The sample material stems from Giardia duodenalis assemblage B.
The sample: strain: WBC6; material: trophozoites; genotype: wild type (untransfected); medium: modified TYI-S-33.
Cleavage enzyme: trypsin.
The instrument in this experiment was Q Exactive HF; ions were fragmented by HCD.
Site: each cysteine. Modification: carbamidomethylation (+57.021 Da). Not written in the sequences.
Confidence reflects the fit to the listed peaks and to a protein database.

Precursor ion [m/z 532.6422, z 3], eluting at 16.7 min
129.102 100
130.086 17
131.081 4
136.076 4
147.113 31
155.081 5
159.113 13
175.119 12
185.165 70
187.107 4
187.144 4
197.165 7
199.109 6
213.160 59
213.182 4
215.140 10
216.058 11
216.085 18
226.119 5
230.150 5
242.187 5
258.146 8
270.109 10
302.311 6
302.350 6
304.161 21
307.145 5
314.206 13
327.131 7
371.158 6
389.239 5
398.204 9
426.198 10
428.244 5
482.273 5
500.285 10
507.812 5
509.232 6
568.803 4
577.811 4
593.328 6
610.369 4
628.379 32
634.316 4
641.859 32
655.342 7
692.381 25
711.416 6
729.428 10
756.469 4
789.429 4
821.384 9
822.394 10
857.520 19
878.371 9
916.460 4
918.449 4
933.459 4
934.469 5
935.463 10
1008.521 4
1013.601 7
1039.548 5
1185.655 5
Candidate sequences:
* VITPGDGVTKPQAGKK (50%)
* VLTPGDGVTKPQAGKK (50%)
Observed mass: 1594.905 Da
Fragment annotation (best match): 147.113 = y1, 628.379 = y6, 756.469 = y7, 857.520 = y8, 1013.601 = y10, 1185.655 = y12, 593.328 = y12++, 641.859 = y13++, 428.244 = y13+++, 692.381 = y14++, 213.160 = b2, 314.206 = b3, 129.102 = y1-H2O, 130.086 = y1-NH3, 185.165 = a2, 155.081 = int(PG), 187.144 = int(IT-CO), 199.109 = int(TP), 215.140 = int(IT), 226.119 = int(PQ), 230.150 = int(TK), 258.146 = int(GVT), 270.109 = int(PGD), 327.131 = int(PGDG), 371.158 = int(TPGD), 426.198 = int(PGDGV), 482.273 = int(PQAGK)